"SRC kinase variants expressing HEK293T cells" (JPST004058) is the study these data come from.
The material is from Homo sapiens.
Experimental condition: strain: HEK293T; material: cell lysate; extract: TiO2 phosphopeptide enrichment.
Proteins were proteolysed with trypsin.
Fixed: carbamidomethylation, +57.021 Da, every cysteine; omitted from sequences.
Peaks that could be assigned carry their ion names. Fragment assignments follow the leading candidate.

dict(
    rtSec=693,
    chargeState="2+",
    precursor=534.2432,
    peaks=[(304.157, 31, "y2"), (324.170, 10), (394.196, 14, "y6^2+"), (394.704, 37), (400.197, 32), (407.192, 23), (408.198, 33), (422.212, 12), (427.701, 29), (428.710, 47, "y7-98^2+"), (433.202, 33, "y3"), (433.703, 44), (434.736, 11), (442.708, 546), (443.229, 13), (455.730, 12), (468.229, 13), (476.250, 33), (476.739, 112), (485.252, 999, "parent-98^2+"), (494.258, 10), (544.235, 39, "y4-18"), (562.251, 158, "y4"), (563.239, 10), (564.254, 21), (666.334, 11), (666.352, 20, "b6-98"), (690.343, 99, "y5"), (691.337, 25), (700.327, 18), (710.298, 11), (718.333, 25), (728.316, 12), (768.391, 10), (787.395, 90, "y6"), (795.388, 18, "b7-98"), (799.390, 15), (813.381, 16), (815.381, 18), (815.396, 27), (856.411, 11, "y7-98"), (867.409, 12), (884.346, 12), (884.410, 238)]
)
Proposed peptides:
* IS[Phospho]PKEEER, probability 0.99
Modified residues: phosphorylation on S2; Calculated monoisotopic mass: 1066.4696 Da; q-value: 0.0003; Species: Homo sapiens; Residues whose order the peaks leave open: I1-S2, E7-R8